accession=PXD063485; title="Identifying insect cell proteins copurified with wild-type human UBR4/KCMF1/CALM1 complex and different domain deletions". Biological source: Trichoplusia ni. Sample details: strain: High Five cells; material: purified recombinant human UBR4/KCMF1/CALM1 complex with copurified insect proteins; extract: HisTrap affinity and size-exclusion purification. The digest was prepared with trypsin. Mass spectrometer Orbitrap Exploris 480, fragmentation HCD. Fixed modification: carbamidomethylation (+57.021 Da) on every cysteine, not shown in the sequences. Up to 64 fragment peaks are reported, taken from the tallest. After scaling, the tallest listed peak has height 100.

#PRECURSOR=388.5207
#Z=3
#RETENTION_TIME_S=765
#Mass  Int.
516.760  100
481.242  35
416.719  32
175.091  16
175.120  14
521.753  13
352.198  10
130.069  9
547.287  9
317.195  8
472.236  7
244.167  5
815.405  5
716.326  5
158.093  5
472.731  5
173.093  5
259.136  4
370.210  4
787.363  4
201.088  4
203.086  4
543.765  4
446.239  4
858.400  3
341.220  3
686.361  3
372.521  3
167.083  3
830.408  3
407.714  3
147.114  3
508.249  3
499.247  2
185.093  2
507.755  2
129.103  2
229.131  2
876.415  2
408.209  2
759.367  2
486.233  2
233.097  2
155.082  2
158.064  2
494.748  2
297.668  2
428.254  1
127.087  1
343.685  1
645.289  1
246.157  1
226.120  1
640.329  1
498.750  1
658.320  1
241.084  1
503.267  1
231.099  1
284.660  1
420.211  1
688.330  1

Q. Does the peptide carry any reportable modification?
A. None.

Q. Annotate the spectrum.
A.
158.093 y1-17
173.093 internal AE-28
175.091 a2
175.120 y1
201.088 internal AE
203.086 b2
229.131 y2-17
231.099 internal TE
246.157 y2
317.195 y3
343.685 y6-17(2+)
352.198 y6(2+)
407.714 y7-18(2+)
408.209 y7-17(2+)
416.719 y7(2+)
446.239 y4
472.236 y8-18(2+)
472.731 y8-17(2+)
481.242 y8(2+)
486.233 internal AEER
507.755 y9-18(2+)
508.249 y9-17(2+)
516.760 y9(2+)
547.287 y5
686.361 y6-17
815.405 y7-17

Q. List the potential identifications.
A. MAEERTEAAR
Confidence: 99%
Other candidates: none close

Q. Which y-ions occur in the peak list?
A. y1, y2, y3, y4, y5, y6, y7, y8 and y9.

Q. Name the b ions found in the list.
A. b2.